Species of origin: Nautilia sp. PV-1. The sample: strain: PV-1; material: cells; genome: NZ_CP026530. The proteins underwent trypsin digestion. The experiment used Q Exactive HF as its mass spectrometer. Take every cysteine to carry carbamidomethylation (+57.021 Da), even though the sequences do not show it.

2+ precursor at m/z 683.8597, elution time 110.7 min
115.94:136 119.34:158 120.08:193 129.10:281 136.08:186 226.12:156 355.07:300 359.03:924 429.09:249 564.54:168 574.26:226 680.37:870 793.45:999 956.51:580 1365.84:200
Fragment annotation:
| m/z | ion |
|---|---|
| 680.37 | y6 |
| 793.45 | y7 |
| 956.51 | y8 |
| 574.26 | b5 |
| 120.08 | F immonium |
| 136.08 | Y immonium |
Matches:
1) [Gln->pyro-Glu]-QGNKYIASSFLR (prob. 90%)
PTMs: cyclisation to pyroglutamate on the N-terminus
Calculated monoisotopic mass: 1365.7041 Da
Backbone bonds with an ion: 3 of 11
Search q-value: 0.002
Measured neutral mass: 1365.705 Da
Stretches of unproven order: Q1-K4, A7-R12